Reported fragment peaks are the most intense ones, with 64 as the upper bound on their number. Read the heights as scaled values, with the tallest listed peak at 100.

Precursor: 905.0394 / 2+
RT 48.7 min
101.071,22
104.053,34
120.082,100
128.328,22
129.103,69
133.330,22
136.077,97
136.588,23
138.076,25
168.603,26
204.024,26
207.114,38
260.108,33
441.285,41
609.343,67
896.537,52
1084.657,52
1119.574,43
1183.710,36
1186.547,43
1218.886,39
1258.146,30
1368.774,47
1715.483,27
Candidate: KGAALNAVQIAELLLER
Assignment confidence: 60%
Lower-ranked matches: something unlisted 40%
Measured neutral mass: 1808.064 Da
Fragment matches: imm. Q (101.071) | b5 (441.285) | b7-NH3 (609.343) | parent-NH3++ (896.537) | y9 (1084.657) | y10 (1183.710) | y12 (1368.774)

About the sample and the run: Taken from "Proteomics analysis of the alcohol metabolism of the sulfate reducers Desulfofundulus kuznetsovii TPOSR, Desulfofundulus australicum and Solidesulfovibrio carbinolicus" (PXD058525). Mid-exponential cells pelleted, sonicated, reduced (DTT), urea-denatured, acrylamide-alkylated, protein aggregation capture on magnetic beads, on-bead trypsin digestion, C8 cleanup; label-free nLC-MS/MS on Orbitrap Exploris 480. Experimental condition: material: cells; genotype: wild type; treatment: electron donor: methanol; dose: 20 mM; medium: sulfate basal medium with cobalt and vitamin B12; time: mid-exponential phase. Peptides were generated by digestion with trypsin. Acquisition details: instrument Orbitrap Exploris 480, fragmentation HCD.